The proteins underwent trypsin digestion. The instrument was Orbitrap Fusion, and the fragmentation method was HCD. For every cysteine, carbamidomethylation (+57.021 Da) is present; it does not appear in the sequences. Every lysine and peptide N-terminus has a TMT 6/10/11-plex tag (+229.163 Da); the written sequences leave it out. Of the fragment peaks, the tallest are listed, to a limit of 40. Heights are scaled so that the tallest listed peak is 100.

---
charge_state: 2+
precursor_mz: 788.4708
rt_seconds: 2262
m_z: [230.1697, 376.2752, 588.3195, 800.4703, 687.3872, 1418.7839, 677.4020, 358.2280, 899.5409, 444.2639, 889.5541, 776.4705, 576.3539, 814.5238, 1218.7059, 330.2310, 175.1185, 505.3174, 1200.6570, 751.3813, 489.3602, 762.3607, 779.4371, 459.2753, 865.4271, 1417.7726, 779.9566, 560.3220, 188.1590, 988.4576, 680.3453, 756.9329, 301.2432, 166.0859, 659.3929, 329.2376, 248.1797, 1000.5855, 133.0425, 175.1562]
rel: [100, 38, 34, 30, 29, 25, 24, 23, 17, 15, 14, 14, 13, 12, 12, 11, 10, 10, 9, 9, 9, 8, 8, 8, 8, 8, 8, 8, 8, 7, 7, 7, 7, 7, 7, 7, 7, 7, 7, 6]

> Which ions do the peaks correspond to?
- 376.28: y1 +K
- 505.32: y2 +E
- 576.35: y3 +A
- 677.40: y4 +T
- 776.47: y5 +V
- 889.55: y6 +L
- 1218.71: y9 +TEV
- 358.23: b1 +Q
- 459.28: b2 +T
- 588.32: b3 +E
- 687.39: b4 +V
- 800.47: b5 +L
- 899.54: b6 +V
- 1000.59: b7 +T
- 1200.66: b9 +AE
- 659.39: y4-18
- 330.23: a1
- 560.32: a3
- 779.96: p-17^2
- 230.17: tag ion

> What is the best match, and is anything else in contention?
QTEVLVTAEK (firm)

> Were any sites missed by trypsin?
No, none.

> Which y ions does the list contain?
y1, y2, y3, y4, y5, y6 and y9.